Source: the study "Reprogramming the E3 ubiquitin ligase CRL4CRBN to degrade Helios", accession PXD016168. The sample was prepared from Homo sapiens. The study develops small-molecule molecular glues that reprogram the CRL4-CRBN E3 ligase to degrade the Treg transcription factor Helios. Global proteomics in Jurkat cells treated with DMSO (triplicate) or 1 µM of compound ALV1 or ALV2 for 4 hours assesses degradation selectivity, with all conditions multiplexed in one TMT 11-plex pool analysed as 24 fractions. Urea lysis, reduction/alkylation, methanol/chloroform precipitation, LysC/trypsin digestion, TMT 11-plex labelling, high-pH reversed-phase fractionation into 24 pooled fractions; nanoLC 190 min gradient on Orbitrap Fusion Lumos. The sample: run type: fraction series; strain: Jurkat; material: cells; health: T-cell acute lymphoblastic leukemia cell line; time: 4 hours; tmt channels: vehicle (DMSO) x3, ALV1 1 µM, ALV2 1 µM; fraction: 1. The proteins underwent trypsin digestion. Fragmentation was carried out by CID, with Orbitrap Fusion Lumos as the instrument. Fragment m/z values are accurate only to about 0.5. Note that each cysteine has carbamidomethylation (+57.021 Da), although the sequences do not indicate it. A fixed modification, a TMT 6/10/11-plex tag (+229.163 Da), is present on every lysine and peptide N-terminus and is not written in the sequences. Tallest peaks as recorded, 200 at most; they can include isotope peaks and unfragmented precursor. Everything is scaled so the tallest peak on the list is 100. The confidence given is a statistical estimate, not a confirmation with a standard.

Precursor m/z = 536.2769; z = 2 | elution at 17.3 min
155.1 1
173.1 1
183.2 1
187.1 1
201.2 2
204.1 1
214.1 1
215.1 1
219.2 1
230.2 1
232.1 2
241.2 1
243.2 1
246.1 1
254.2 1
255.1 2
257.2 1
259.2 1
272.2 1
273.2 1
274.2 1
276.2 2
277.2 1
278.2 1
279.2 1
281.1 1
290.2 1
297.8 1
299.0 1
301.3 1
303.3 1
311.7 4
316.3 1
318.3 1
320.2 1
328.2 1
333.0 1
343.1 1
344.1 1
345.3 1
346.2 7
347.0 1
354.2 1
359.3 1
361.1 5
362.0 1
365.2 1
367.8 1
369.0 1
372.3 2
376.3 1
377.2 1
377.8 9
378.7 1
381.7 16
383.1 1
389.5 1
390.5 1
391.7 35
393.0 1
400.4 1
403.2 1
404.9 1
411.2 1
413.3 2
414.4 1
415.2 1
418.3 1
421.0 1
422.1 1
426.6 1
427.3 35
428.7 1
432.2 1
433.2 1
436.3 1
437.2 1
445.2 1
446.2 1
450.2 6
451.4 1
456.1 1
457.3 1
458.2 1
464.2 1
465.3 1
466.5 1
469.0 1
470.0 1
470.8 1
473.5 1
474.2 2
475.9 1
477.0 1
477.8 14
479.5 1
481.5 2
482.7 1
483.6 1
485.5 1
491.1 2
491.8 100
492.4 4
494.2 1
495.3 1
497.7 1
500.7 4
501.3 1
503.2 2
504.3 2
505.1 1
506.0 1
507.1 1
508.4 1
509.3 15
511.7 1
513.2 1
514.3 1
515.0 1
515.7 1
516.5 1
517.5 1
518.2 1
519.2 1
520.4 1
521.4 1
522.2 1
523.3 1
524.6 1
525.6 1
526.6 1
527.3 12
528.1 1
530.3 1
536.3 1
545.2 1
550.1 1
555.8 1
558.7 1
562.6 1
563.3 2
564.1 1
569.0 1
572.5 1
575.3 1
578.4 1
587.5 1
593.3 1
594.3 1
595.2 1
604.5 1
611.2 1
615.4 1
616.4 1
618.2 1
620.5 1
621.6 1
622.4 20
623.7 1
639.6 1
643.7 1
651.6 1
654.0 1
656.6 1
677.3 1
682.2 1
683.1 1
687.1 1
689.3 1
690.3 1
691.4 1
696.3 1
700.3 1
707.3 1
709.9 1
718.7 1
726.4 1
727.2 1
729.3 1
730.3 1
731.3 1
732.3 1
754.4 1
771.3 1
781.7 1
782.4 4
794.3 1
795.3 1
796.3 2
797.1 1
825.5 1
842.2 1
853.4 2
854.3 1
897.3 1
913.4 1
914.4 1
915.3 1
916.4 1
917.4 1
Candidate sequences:
1. AAHLCAEA (confidence 99%)
Modified residues: only the fixed ones; Chemical formula: C42[13C]4H75N12[15N]O14S; Calculated monoisotopic mass: 1070.5382 Da; Mass error: +1.0 ppm; Share of listed intensity explained: 65%; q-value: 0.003; Source protein: Proliferation-associated protein 2G4 (PA2G4, Q9UQ80); Species: Homo sapiens; Specificity: one end was not made by the enzyme; Stretches of unproven order: A1-H3
Marked peaks: [(201.2, "y2-H2O"), (311.7, "b4(2+)"), (391.7, "b5(2+)"), (427.3, "b6(2+)"), (450.2, "y4"), (491.8, "b7(2+)"), (509.3, "b3"), (527.3, "precursor-H2O(2+)"), (563.3, "y5"), (564.1, "y5 iso1"), (622.4, "b4"), (782.4, "b5"), (853.4, "b6"), (854.3, "b6 iso1")]